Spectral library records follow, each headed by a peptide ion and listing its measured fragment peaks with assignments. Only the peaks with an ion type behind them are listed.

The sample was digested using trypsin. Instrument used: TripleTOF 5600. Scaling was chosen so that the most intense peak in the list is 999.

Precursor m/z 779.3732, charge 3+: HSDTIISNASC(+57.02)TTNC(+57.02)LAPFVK
110.072, 65 Imm-H;
120.080, 35 Imm-F;
129.102, 50 y1-18;
130.086, 35 y1-17;
147.115, 30 y1;
202.081, 35 SN internal;
217.133, 50 PF-28 internal;
245.127, 96 PF internal;
246.186, 75 y2;
334.177, 25 b6^2+;
340.130, 25 b3;
345.160, 40 C(+57.02)LA internal;
376.127, 25 TNC(+57.02) internal;
423.165, 55 b4-18;
425.708, 25 b8-18^2+;
441.169, 83 b4;
470.230, 90 b9^2+;
490.302, 999 y4;
526.261, 70 a5;
536.252, 146 b5-18;
554.257, 300 b5;
561.342, 254 y5;
575.794, 30 y10^2+;
639.347, 40 a6;
649.334, 65 b6-18;
667.343, 211 b6;
674.430, 65 y6;
685.800, 50 b13-18^2+;
736.349, 111 b7-18;
754.377, 90 b7;
834.448, 145 y7;
850.420, 35 b8-18;
868.422, 63 b8;
888.386, 70 b16^2+;
939.448, 120 b9;
948.495, 131 y8;
1008.460, 70 b10-18;
1026.476, 75 b10;
1049.556, 152 y9;
1150.584, 164 y10;
1293.586, 25 y11-17;
1310.623, 45 y11;
1370.585, 20 b13-18;
1468.720, 10 y13;
1502.671, 22 b14;
1662.682, 80 b15;
1775.782, 11 b16;
1828.802, 110 b17-18;
1846.799, 248 b17;
2190.000, 92 b20
Match probability: 99%